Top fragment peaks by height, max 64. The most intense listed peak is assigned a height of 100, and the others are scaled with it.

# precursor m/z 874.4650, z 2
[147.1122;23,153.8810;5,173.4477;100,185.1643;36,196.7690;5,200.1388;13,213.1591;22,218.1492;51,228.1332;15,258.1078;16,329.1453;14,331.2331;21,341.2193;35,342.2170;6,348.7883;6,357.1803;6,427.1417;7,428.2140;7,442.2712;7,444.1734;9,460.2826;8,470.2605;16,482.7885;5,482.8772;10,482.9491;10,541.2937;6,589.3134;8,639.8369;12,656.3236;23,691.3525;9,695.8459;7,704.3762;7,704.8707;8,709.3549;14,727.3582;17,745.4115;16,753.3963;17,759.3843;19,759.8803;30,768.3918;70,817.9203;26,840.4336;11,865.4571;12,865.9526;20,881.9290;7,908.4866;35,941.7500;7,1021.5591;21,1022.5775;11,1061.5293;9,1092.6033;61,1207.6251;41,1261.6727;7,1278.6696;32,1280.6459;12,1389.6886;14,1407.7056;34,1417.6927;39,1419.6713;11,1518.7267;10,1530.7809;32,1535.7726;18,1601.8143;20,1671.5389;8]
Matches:
1) IVQEADAIYREEIAK - 99%
PTMs: none; Molecular formula: C77H126N20O26; Theoretical neutral mass: 1746.9152 Da; Backbone bonds with an ion: 14 of 14; Stretches of unproven order: none
Peak annotations:
147.1122	y1
185.1643	a2
200.1388	y2-H2O
213.1591	b2
218.1492	y2
228.1332	int VQ
258.1078	int QE
329.1453	int QEA
331.2331	y3
341.2193	b3
428.2140	int VQEA
442.2712	y4-H2O
444.1734	int QEAD
460.2826	y4
470.2605	b4
541.2937	b5
589.3134	y5
639.8369	y11^2+
656.3236	b6
695.8459	y12-NH3^2+
709.3549	b12^2+
727.3582	b7
745.4115	y6
759.3843	y13-H2O^2+
759.8803	y13-NH3^2+
768.3918	y13^2+
817.9203	y14^2+
840.4336	b8
865.4571	precursor-H2O^2+
865.9526	precursor-NH3^2+
908.4866	y7
1021.5591	y8
1092.6033	y9
1207.6251	y10
1278.6696	y11
1389.6886	y12-H2O
1407.7056	y12
1417.6927	b12
1518.7267	y13-NH3
1530.7809	b13
1535.7726	y13
1601.8143	b14

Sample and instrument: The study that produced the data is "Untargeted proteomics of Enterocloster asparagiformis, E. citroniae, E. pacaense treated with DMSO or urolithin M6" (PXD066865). Conditions of this sample: material: cell lysate; treatment: vehicle (DMSO); time: 4 h. Protein cleavage by trypsin. Recorded on Orbitrap Fusion.